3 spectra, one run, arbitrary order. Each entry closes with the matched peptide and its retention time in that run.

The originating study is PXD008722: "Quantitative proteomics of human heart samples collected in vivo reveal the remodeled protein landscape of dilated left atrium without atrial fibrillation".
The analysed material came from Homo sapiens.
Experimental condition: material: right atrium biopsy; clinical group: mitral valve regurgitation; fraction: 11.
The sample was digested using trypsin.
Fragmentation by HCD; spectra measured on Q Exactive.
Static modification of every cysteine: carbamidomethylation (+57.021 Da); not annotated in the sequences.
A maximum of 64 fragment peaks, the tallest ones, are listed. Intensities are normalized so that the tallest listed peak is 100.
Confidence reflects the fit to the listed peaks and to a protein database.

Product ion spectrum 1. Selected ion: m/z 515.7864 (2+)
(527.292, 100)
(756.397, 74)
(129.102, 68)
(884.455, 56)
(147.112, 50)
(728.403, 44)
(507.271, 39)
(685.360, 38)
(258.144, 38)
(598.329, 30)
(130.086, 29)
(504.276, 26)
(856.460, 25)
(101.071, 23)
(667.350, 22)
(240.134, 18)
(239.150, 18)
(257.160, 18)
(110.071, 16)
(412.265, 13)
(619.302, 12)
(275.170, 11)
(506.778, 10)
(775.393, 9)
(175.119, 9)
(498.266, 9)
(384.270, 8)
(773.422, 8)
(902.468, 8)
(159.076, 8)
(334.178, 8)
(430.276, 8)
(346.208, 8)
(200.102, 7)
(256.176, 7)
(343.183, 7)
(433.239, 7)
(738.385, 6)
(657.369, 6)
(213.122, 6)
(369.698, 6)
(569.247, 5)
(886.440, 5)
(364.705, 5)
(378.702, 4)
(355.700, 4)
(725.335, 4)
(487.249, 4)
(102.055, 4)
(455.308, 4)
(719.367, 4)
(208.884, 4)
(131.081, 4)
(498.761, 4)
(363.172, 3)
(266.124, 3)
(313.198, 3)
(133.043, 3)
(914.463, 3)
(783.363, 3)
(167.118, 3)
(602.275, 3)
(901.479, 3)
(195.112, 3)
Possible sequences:
- VRGVN[+0.9840]ASAQK [0.99]
Peaks accounted for:
ion	m/z
immonium Q	101.071
y1-H2O	129.102
y1-NH3	130.086
AS-CO internal	131.081
y1	147.112
AS internal	159.076
AQ internal	200.102
b2-NH3	239.150
b2	256.176
y2-H2O	257.160
y2-NH3	258.144
y2	275.170
b3	313.198
b7-H2O++	334.178
b7++	343.183
y3	346.208
b8-H2O++	369.698
b8++	378.702
a4	384.270
b4	412.265
y4	433.239
y5-NH3	487.249
y5	504.276
prec-H2O++	506.778
prec-NH3++	507.271
b5	527.292
b6	598.329
y6-NH3	602.275
y6	619.302
a7	657.369
b7-H2O	667.350
b7	685.360
a8	728.403
b8-H2O	738.385
b8	756.397
y8	775.393
a9	856.460
b9	884.455
y9-NH3	914.463
Retention time: 7.3 min

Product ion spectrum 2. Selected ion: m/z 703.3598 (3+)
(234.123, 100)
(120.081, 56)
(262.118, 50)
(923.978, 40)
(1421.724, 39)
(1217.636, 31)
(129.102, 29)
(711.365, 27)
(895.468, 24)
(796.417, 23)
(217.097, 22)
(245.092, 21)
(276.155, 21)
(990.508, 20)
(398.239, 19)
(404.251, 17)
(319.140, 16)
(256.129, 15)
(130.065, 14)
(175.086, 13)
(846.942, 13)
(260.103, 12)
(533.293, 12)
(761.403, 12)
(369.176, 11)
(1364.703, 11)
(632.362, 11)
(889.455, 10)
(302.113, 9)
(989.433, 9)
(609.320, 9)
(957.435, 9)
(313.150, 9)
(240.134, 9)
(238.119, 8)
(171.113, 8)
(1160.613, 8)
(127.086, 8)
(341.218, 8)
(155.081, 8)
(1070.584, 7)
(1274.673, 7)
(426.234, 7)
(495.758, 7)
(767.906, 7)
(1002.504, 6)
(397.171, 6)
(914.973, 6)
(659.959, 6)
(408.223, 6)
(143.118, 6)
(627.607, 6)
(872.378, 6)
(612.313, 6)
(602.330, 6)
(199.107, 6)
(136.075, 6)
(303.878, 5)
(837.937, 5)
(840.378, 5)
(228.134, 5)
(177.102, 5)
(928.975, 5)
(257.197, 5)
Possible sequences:
- NFGPTGIGFGGLTQQ[+0.9840]VEKKE [0.95]
- NFGPTGIGFGGLTQ[+0.9840]QVEKKE [0.05]
Positional isomers that this scan does not fully resolve.
Peaks accounted for, taking the likeliest candidate:
ion	m/z
immonium F	120.081
GP-CO internal	127.086
GI-CO internal	143.118
GP internal	155.081
GI internal	171.113
PT internal	199.107
GIG internal	228.134
a2	234.123
GPT-H2O internal	238.119
b2-NH3	245.092
GPT internal	256.129
KK internal	257.197
b2	262.118
y2	276.155
b3-NH3	302.113
GPTG internal	313.150
b3	319.140
y3	404.251
PTGIG internal	426.234
y8++	495.758
y4	533.293
y11++	609.320
y5	632.362
y13++	711.365
y6	761.403
y14++	767.906
y15++	796.417
y16-H2O++	837.937
y16++	846.942
y7	889.455
y17++	895.468
y18-H2O++	914.973
y18++	923.978
y8	990.508
y10	1160.613
y11	1217.636
y12	1364.703
y13	1421.724
Retention time: 50.6 min

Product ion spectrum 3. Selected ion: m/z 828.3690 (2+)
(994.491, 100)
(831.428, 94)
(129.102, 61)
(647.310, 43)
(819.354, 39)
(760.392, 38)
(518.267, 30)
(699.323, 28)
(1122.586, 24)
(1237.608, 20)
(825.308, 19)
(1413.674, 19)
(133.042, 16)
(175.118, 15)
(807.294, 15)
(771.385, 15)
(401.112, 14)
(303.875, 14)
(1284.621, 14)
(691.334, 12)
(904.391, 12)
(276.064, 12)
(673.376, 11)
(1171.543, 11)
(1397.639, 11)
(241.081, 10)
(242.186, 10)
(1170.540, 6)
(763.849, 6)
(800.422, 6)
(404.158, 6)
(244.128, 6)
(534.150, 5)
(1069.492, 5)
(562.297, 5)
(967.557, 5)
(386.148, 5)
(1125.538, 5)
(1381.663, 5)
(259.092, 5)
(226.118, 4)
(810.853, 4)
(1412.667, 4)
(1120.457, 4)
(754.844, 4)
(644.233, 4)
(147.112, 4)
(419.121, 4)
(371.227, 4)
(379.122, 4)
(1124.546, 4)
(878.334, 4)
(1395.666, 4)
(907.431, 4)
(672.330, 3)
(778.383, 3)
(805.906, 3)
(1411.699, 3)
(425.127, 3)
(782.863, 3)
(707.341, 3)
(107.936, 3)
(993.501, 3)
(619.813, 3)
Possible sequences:
- EECDKYALQ[+0.9840]SQQR [0.98]
Peaks accounted for:
ion	m/z
immonium C(cam)	133.042
y1	175.118
b2-H2O	241.081
DK internal	244.128
b2	259.092
CD internal	276.064
b3-H2O	401.112
CDK internal	404.158
b3	419.121
y4	518.267
b4	534.150
b5-H2O	644.233
y5	647.310
y11++	699.323
y12-H2O++	754.844
y6	760.392
y12++	763.849
b6-H2O	807.294
prec-H2O++	819.354
b6	825.308
y7	831.428
b7-H2O	878.334
y8	994.491
b9-H2O	1120.457
y9	1122.586
y10	1237.608
y11	1397.639
Retention time: 15.6 min